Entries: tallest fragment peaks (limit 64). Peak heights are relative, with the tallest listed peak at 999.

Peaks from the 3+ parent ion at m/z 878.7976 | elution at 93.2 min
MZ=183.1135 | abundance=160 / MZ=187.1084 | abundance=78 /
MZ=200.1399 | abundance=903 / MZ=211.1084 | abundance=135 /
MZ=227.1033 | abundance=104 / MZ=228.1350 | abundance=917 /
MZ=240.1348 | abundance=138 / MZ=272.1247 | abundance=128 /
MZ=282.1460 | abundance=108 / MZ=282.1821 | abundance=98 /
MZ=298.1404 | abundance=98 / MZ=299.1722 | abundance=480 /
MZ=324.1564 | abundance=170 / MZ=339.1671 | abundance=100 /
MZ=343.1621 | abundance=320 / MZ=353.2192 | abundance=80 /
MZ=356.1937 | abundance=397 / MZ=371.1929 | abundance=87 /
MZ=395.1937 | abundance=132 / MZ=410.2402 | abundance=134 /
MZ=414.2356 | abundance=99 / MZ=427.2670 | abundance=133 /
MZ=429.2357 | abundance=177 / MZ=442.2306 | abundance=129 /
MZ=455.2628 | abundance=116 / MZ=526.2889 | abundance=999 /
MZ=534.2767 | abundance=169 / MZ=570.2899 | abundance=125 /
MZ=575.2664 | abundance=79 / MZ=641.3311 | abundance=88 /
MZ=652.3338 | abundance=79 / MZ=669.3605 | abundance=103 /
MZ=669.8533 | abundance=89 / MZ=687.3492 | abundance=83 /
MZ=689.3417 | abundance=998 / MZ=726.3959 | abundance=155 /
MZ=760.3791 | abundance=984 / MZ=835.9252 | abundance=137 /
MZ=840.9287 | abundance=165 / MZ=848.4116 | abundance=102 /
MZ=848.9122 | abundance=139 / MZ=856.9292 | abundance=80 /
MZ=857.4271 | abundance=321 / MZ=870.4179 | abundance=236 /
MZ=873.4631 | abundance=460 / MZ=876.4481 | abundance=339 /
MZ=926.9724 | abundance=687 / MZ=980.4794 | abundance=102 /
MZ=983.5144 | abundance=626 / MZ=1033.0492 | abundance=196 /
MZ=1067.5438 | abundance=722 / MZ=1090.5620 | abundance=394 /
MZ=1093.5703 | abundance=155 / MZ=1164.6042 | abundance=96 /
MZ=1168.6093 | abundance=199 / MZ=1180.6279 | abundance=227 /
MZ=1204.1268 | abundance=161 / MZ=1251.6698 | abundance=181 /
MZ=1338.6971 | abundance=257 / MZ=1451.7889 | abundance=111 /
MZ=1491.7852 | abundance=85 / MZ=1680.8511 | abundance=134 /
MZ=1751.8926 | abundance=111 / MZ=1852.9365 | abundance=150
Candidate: NLAGVDVITANDLSAIH[Carbamidomethyl]IAPGTMAGR
Confidence: 0.90
Modifications: carbamidomethylation on H17; Molecular formula: C112H188N34O37S; Precursor error: +4.3 ppm; Matched intensity: 75%; Bonds covered: 17 of 25; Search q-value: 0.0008; Taxon: Methanococcus maripaludis; Precursor neutral mass: 2633.371 Da; Residues whose order the peaks leave open: N1-L2, N11-D12, P20-R26
Peak annotations:
MZ=183.1135 | abundance=160 | label=? / MZ=187.1084 | abundance=78 | label=? /
MZ=200.1399 | abundance=903 | label=a2 / MZ=211.1084 | abundance=135 | label=b2-NH3 /
MZ=227.1033 | abundance=104 | label=? / MZ=228.1350 | abundance=917 | label=b2 /
MZ=240.1348 | abundance=138 | label=? / MZ=272.1247 | abundance=128 | label=internal-GVD /
MZ=282.1460 | abundance=108 | label=b3-NH3 / MZ=282.1821 | abundance=98 | label=internal-IAP /
MZ=298.1404 | abundance=98 | label=? / MZ=299.1722 | abundance=480 | label=b3 /
MZ=324.1564 | abundance=170 | label=? / MZ=339.1671 | abundance=100 | label=b4-NH3 /
MZ=343.1621 | abundance=320 | label=internal-NDL / MZ=353.2192 | abundance=80 | label=? /
MZ=356.1937 | abundance=397 | label=b4 / MZ=371.1929 | abundance=87 | label=internal-GVDV /
MZ=395.1937 | abundance=132 | label=? / MZ=410.2402 | abundance=134 | label=? /
MZ=414.2356 | abundance=99 | label=? / MZ=427.2670 | abundance=133 | label=a5 /
MZ=429.2357 | abundance=177 | label=internal-DVIT / MZ=442.2306 | abundance=129 | label=? /
MZ=455.2628 | abundance=116 | label=b5 / MZ=526.2889 | abundance=999 | label=? /
MZ=534.2767 | abundance=169 | label=y10 2+ / MZ=570.2899 | abundance=125 | label=b6 /
MZ=575.2664 | abundance=79 | label=y6-NH3 / MZ=641.3311 | abundance=88 | label=? /
MZ=652.3338 | abundance=79 | label=b7-NH3 / MZ=669.3605 | abundance=103 | label=b7 /
MZ=669.8533 | abundance=89 | label=y13 2+ / MZ=687.3492 | abundance=83 | label=? /
MZ=689.3417 | abundance=998 | label=y7 / MZ=726.3959 | abundance=155 | label=y14 2+ /
MZ=760.3791 | abundance=984 | label=y8 / MZ=835.9252 | abundance=137 | label=? /
MZ=840.9287 | abundance=165 | label=y16 2+ / MZ=848.4116 | abundance=102 | label=? /
MZ=848.9122 | abundance=139 | label=? / MZ=856.9292 | abundance=80 | label=? /
MZ=857.4271 | abundance=321 | label=? / MZ=870.4179 | abundance=236 | label=? /
MZ=873.4631 | abundance=460 | label=y9 / MZ=876.4481 | abundance=339 | label=y17 2+ /
MZ=926.9724 | abundance=687 | label=y18 2+ / MZ=980.4794 | abundance=102 | label=? /
MZ=983.5144 | abundance=626 | label=y19 2+ / MZ=1033.0492 | abundance=196 | label=y20 2+ /
MZ=1067.5438 | abundance=722 | label=y10 / MZ=1090.5620 | abundance=394 | label=y21 2+ /
MZ=1093.5703 | abundance=155 | label=? / MZ=1164.6042 | abundance=96 | label=? /
MZ=1168.6093 | abundance=199 | label=y23 2+ / MZ=1180.6279 | abundance=227 | label=y11 /
MZ=1204.1268 | abundance=161 | label=y24 2+ / MZ=1251.6698 | abundance=181 | label=y12 /
MZ=1338.6971 | abundance=257 | label=y13 / MZ=1451.7889 | abundance=111 | label=y14 /
MZ=1491.7852 | abundance=85 | label=? / MZ=1680.8511 | abundance=134 | label=y16 /
MZ=1751.8926 | abundance=111 | label=y17 / MZ=1852.9365 | abundance=150 | label=y18

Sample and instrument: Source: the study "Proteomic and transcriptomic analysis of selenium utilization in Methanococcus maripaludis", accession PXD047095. Sample source (organism): Methanococcus maripaludis. Recorded for this sample: strain: JJ (DSM 2067); genome: CP026606; material: cells; medium: McSe medium. Protease for the digest: trypsin. The spectra come from Q Exactive, and fragmentation was by HCD.